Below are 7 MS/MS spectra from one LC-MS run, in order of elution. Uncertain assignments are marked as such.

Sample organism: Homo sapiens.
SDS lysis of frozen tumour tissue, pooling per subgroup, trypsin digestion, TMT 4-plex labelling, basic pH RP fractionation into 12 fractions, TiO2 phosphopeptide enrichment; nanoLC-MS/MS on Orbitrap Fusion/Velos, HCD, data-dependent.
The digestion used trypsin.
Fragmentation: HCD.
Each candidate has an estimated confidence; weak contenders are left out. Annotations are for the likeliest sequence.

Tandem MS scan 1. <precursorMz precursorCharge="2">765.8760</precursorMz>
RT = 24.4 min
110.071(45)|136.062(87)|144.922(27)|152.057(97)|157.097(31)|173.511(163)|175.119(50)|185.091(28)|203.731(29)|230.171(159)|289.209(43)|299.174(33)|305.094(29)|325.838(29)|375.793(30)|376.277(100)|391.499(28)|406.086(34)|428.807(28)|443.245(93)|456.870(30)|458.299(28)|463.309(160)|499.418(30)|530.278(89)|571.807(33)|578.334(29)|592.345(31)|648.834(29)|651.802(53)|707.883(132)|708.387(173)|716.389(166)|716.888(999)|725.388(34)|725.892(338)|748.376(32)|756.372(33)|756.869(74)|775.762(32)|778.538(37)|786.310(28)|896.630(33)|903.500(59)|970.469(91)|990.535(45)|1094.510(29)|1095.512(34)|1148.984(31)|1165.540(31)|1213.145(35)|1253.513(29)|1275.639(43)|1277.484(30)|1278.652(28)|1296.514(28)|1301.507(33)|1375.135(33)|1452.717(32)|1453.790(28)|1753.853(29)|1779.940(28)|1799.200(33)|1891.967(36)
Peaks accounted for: precursor-H3PO4(2+) = 716.888 | y2 = 463.309 | tag ion = 230.171 | y1 = 376.277 | b3-H3PO4 = 443.245 | b8-H3PO4 = 970.469 | b4-H3PO4 = 530.278 | precursor-H2O(2+) = 756.869 | y6 = 903.500 | y7 = 990.535 | a1 = 289.209 | b6-H3PO4 = 756.372 | y3 = 578.334
What it could be:
1. [+229.1629]-SGS[+79.9663]SPEVDSK[+229.1629]	toss-up, 60%
2. [+229.1629]-S[+79.9663]GSSPEVDSK[+229.1629]	long shot, 35%
Precursor neutral mass: 1529.737 Da

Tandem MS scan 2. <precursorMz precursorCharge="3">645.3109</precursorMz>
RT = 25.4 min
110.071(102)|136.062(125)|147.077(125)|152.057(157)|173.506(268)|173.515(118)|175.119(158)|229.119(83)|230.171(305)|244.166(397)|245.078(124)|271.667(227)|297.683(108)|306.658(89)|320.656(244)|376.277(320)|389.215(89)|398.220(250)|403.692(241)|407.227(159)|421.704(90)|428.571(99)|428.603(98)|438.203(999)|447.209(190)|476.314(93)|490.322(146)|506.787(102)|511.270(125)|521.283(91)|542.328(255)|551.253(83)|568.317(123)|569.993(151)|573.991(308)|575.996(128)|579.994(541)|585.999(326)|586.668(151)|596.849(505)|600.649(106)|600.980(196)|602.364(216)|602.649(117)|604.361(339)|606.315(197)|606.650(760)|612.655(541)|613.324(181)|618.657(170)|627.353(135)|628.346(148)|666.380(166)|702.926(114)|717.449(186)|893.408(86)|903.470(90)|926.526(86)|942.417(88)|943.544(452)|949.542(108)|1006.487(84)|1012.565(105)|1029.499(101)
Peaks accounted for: precursor-H3PO4(3+) = 612.655 | y6 = 943.544 | y3 = 604.361 | y1 = 376.277 | tag ion = 230.171 | b3-H3PO4 = 542.328 | b3(2+) = 320.656 | b5-H2O(2+) = 403.692 | b3-H3PO4(2+) = 271.667 | b6-H3PO4(2+) = 447.209 | y4 = 717.449 | y2 = 490.322 | y7-H3PO4 = 1012.565 | y7-H3PO4(2+) = 506.787 | y6-NH3 = 926.526 | b6-H3PO4 = 893.408
What it could be:
1. [+229.1629]-SRS[+79.9663]PSS[+79.9663]PELNNK[+229.1629]	toss-up, 60%
2. [+229.1629]-SRS[+79.9663]PS[+79.9663]SPELNNK[+229.1629]	long shot, 15%
3. [+229.1629]-S[+79.9663]RSPSS[+79.9663]PELNNK[+229.1629]	long shot, 15%
Precursor neutral mass: 1932.911 Da

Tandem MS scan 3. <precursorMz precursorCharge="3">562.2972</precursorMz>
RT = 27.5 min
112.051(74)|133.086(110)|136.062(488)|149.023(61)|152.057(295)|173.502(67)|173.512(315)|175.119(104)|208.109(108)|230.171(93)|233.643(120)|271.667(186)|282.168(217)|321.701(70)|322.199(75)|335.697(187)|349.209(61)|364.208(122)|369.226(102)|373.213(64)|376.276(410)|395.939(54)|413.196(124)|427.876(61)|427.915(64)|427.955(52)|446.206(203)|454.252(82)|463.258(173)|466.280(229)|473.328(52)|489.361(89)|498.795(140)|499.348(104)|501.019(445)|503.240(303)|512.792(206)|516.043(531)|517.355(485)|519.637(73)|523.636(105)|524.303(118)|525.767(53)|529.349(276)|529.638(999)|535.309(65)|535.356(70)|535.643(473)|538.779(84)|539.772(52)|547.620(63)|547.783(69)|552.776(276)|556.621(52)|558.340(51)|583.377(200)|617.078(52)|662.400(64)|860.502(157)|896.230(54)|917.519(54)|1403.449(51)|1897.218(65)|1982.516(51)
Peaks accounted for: precursor-H3PO4(3+) = 529.638 | b7-H2O(2+) = 503.240 | b8-H2O(2+) = 552.776 | y4 = 466.280 | y5(2+) = 282.168 | b8-H3PO4(2+) = 512.792 | b4-H3PO4(2+) = 335.697 | b3-H3PO4(2+) = 271.667 | b7-H3PO4(2+) = 463.258 | y8 = 860.502 | b5(2+) = 413.196 | b5-H3PO4(2+) = 364.208 | y4(2+) = 233.643 | y1 = 175.119 | y3 = 369.226 | tag ion = 230.171 | y6 = 662.400 | y9 = 917.519 | precursor-NH3(3+) = 556.621
What it could be:
1. [+229.1629]-RSS[+79.9663]QGPTVPPPPR	likely, 65%
2. [+229.1629]-RS[+79.9663]SQGPTVPPPPR	long shot, 30%
Precursor neutral mass: 1683.870 Da

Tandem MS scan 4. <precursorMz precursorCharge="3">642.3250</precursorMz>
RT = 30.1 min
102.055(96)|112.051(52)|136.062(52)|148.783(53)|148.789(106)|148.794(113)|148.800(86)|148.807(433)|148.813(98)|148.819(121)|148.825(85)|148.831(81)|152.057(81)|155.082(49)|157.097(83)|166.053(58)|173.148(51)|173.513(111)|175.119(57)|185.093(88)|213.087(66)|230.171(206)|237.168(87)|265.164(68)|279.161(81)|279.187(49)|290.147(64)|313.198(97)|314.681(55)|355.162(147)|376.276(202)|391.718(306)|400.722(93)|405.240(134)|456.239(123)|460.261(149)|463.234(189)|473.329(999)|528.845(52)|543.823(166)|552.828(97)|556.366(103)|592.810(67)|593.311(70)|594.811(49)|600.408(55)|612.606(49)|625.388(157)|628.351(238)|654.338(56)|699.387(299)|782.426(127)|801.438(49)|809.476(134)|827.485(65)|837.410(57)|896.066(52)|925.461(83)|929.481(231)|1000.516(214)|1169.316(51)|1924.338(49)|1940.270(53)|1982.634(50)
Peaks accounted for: y2 = 473.329 | b5 = 699.387 | b4 = 628.351 | b7 = 929.481 | b8 = 1000.516 | tag ion = 230.171 | y1 = 376.276 | y6(2+) = 463.234 | b2 = 460.261 | b6-H2O = 782.426 | y3-H3PO4 = 556.366 | imm E = 102.055 | y2(2+) = 237.168 | y6 = 925.461 | y6-H3PO4 = 827.485 | y3 = 654.338
What it could be:
1. [+229.1629]-ETPAATEAPSST[+79.9663]PK[+229.1629]	very likely, 95%
PTMs: a TMT 6/10/11-plex tag on the N-terminus, phosphorylation on T12 and a TMT 6/10/11-plex tag on K14
Molecular formula: C74[13C]8H136N17[15N]2O31P
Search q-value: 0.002
Precursor neutral mass: 1923.953 Da

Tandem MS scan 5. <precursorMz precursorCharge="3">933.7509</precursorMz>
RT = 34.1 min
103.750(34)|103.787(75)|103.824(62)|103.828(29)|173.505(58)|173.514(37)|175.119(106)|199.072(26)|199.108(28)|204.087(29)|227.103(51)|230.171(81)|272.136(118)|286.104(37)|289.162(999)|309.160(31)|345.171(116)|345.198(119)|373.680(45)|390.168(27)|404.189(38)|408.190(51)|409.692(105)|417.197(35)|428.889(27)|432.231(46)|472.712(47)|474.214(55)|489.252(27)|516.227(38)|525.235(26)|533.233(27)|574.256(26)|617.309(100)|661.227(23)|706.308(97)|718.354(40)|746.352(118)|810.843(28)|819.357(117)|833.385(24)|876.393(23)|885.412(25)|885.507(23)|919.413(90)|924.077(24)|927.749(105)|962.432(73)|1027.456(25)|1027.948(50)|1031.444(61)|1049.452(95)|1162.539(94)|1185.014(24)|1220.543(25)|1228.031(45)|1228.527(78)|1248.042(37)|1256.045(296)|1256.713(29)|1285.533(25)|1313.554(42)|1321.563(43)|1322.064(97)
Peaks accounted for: y2 = 289.162 | b20(2+) = 1256.045 | b1 = 345.198 | y2-NH3 = 272.136 | b5 = 746.352 | y13(2+) = 819.357 | y5(2+) = 345.171 | y1 = 175.119 | y6(2+) = 409.692 | precursor-H2O(3+) = 927.749 | b4 = 617.309 | y11(2+) = 706.308 | b8 = 1049.452 | b9 = 1162.539 | y15(2+) = 919.413 | tag ion = 230.171 | y21(2+) M+1 = 1228.527 | b7 = 962.432 | b8-H2O = 1031.444 | y7(2+) = 474.214 | internal PE = 227.103 | b2 = 432.231 | y21(2+) = 1228.031 | a5 = 718.354 | y3 = 404.189 | internal SESI = 417.197 | y13-NH3(2+) = 810.843 | internal PE-CO = 199.108 | y4 = 533.233 | b3 = 489.252 | internal PEY = 390.168 | y9(2+) = 574.256 | y17(2+) = 1027.456 | b6 = 833.385
What it could be:
1. [+229.1629]-DSGQESESIPEYTAEEEREDNR	near certain, 99%
PTMs: a TMT 6/10/11-plex tag on the N-terminus
Molecular formula: C110[13C]4H176N31[15N]O50
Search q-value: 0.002
Precursor neutral mass: 2798.231 Da

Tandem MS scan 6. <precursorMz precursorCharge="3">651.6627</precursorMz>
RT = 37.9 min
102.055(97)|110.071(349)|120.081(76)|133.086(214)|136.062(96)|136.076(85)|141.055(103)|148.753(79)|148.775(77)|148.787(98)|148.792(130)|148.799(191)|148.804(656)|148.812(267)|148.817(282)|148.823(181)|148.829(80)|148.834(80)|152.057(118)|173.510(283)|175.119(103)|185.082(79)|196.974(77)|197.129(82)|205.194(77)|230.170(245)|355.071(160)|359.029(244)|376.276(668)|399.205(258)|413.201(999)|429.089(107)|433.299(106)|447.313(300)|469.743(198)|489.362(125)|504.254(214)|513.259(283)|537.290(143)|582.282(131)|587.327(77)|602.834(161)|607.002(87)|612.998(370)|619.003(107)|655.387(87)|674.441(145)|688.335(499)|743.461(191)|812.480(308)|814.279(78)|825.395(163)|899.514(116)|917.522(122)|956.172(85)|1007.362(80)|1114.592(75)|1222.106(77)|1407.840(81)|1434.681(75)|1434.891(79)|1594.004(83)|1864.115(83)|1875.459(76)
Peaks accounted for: b5(2+) = 413.201 | y1 = 376.276 | b4 = 688.335 | imm H = 110.071 | y2 = 447.313 | b7(2+) = 513.259 | tag ion = 230.170 | b7-H2O(2+) = 504.254 | b6(2+) = 469.743 | y6-H3PO4 = 743.461 | b5 = 825.395 | y5 = 674.441 | y8-H3PO4 = 917.522 | precursor-H3PO4(3+) = 619.003 | imm E = 102.055
What it could be:
1. [+229.1629]-AEEEHLSSS[+79.9663]GGLAK[+229.1629]	likely, 70%
2. [+229.1629]-AEEEHLS[+79.9663]SSGGLAK[+229.1629]	long shot, 15%
3. [+229.1629]-AEEEHLSS[+79.9663]SGGLAK[+229.1629]	long shot, 15%
Precursor neutral mass: 1951.966 Da

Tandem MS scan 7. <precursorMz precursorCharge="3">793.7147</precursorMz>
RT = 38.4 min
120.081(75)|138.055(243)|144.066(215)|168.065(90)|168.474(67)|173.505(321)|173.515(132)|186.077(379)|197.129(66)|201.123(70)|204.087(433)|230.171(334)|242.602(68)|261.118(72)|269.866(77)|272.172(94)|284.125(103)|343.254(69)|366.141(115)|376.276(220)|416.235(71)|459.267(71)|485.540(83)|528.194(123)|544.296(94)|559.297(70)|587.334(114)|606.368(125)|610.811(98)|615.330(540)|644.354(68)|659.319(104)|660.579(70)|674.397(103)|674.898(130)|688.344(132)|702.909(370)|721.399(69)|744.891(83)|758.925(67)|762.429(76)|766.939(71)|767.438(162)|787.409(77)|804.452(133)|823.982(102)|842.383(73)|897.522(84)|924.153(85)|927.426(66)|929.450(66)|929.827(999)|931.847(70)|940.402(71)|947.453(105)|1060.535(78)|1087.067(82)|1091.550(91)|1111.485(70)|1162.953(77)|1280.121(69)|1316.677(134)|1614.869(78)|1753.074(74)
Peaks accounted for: tag ion = 230.171 | y5 = 688.344 | b7 = 947.453 | b8 = 1060.535 | y6 = 787.409 | y4 = 559.297 | b1 = 343.254 | b4 = 644.354 | b7-H2O = 929.450
What it could be:
1. [+229.1629]-LDGESSELQEQM[+15.9949]VEQQQR	very likely, 90%
PTMs: a TMT 6/10/11-plex tag on the N-terminus and oxidation on M12
Molecular formula: C93[13C]4H160N27[15N]O39S
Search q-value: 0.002
Precursor neutral mass: 2378.122 Da